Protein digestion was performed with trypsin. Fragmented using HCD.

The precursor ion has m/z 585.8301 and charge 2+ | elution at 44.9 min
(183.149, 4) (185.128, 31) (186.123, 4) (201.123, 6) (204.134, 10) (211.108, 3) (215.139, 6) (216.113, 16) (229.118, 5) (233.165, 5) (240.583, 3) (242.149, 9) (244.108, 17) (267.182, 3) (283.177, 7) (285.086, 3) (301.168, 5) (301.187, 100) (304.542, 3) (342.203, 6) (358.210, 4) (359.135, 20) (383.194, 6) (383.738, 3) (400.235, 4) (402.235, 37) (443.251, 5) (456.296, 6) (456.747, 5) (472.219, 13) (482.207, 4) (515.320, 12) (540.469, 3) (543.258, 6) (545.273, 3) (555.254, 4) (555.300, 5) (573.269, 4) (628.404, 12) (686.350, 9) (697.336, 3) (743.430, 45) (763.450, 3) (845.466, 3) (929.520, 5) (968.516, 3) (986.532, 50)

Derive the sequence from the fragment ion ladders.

For the precursor at m/z 585.8301 in charge state 2+, the neutral mass is 1169.646 Da.

y ions, from the C-terminus, starting at water plus a proton (19.018):
y2 204.134: +185.116 = perhaps G + K (order unknown)
y3 301.187: +97.053 = P
y4 402.235: +101.048 = T
y5 515.320: +113.085 = L/I
y6 628.404: +113.084 = L/I
y7 743.430: +115.026 = D
y9 986.532: +243.102 = perhaps D + K, or D + Q, or E + N, or G + W (order unknown)
What is left from the last y ion to MH+: 184.12 = perhaps A + L/I (order unknown)

For the b series, read from the N-terminus and start from a proton (1.007):
b2 185.128: +184.121 = perhaps A + L/I (order unknown)
b3 242.149: +57.021 = G
b5 543.258: +301.109 = perhaps D + W (order unknown)

The complement of y 743.430 lies 186.08 from b 242.149: W

The steps fix <gap 184.121>GWDLLTP<gap 185.116>, where a mass stands for residues that they leave open. L stands for leucine or isoleucine, which have the same mass.

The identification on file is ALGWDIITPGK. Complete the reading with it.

184.121 Da is AL, whose residues add up to 184.121.
185.116 Da is GK, whose residues add up to 185.116.
Whole peptide: calculated 1169.644 Da, measured 1169.646.

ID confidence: confident, 99%
Peaks accounted for: 185.13 [b2]; 186.12 [y2-H2O]; 201.12 [int DI-CO]; 204.13 [y2]; 215.14 [int IT]; 216.11 [int GW-CO]; 229.12 [int DI]; 242.15 [b3]; 244.11 [int GW]; 283.18 [y3-H2O]; 301.19 [y3]; 342.20 [int DII]; 359.14 [int GWD]; 402.24 [y4]; 443.25 [int DIIT]; 456.75 [y8-NH3²⁺]; 472.22 [int LGWD]; 515.32 [y5]; 543.26 [b5]; 628.40 [y6]; 743.43 [y7]; 968.52 [y9-H2O]; 986.53 [y9]